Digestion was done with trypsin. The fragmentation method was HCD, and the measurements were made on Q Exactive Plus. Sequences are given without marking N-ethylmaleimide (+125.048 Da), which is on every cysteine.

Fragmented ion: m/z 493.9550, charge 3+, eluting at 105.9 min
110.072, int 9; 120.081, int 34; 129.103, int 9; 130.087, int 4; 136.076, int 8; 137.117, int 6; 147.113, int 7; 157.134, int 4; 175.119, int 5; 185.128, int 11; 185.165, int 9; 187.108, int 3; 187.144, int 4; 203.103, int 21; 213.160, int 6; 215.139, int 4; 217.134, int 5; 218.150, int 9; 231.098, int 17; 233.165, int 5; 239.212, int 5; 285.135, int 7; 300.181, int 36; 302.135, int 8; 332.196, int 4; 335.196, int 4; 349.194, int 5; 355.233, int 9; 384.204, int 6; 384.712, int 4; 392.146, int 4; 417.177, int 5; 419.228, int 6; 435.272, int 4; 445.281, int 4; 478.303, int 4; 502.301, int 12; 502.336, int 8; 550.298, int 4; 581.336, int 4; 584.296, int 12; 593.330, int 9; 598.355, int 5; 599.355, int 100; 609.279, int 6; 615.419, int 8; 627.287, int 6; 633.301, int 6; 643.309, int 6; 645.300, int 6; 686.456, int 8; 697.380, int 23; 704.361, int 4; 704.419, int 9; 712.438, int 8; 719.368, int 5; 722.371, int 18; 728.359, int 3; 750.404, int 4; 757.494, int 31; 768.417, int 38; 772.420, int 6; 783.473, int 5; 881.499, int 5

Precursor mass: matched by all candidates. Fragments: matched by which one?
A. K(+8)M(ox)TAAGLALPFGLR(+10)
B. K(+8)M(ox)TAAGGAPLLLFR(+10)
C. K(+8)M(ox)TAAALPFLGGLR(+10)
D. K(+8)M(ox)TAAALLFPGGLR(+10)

Best fit: A

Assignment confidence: very strong, 99%
Ion assignments: 120.081 [immonium F]; 185.128 [y1]; 300.181 [y5++]; 349.194 [b7++]; 355.233 [y3]; 384.712 [b8++]; 502.301 [y4]; 584.296 [b6]; 599.355 [y5]; 697.380 [b7]; 704.419 [b8-CH4SO]; 712.438 [y6]; 750.404 [b8-H2O]; 768.417 [b8]; 783.473 [y7]; 881.499 [b9]